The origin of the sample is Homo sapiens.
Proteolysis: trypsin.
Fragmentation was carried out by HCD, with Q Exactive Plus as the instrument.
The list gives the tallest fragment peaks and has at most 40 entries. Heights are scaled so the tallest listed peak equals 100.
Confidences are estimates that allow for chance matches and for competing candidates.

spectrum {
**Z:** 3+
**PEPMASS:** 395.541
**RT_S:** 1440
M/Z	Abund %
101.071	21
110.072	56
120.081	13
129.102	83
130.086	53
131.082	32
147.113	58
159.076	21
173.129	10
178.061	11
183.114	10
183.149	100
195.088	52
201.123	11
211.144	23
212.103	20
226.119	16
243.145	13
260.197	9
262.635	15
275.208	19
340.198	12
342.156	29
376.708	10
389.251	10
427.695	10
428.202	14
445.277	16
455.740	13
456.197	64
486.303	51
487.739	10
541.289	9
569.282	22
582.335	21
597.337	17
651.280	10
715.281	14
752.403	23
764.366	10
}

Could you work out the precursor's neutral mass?
Result 1183.601 Da; calc: (m/z − 1.00728) × 3.

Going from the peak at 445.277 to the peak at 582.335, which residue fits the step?
Difference 137.058, in line with histidine (H) (residue mass 137.059).

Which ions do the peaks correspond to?
147.113 y1 +K, 260.197 y2 +I, 445.277 y4 +NA, 582.335 y5 +H, 487.739 y9^2+, 211.144 b2 +PL, 427.695 b8^2+, 129.102 y1-18, 130.086 y1-17, 752.403 y7-64, 455.740 y9-64^2+, 183.149 a2, 110.072 imm. H

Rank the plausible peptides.
PLSASM[Oxidation]HNAIK
Match confidence: 99%

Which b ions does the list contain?
b2 and b8.

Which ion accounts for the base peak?
m/z 183.149 is due to a2, that is, the first 2 residues (PL), charge 1+, minus CO.

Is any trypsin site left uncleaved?
There are none.